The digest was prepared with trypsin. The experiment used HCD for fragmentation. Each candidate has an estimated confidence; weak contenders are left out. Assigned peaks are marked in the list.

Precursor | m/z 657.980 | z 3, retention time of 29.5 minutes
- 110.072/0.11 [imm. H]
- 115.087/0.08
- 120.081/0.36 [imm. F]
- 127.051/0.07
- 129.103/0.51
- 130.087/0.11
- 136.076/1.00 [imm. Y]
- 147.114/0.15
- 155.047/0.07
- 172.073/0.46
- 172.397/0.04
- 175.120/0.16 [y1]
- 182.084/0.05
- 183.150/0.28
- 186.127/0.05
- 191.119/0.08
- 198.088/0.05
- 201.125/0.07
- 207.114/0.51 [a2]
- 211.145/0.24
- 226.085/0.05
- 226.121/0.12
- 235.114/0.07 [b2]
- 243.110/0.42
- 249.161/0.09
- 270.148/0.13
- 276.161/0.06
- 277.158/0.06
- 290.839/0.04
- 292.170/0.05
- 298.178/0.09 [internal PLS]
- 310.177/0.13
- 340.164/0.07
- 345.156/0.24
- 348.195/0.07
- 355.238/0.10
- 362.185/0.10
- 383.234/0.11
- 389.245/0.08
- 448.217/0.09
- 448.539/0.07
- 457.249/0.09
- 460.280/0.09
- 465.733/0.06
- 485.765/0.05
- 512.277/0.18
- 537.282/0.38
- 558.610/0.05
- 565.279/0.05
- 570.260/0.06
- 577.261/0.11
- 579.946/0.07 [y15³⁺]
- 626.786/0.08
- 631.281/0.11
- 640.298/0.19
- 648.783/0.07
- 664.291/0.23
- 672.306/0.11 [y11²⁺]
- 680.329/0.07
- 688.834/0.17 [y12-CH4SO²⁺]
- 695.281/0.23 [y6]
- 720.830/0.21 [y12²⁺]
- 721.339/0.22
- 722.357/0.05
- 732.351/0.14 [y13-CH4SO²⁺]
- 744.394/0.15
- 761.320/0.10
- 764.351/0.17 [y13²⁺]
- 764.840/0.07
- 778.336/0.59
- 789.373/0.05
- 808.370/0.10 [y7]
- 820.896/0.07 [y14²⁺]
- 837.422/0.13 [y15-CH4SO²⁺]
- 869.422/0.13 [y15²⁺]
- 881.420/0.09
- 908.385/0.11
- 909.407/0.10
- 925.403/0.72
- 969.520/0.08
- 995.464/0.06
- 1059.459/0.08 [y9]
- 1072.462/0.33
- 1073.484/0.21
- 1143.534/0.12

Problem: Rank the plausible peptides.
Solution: {"AYPLSPHFNHLGNDM[+15.9949]SR": "99%"}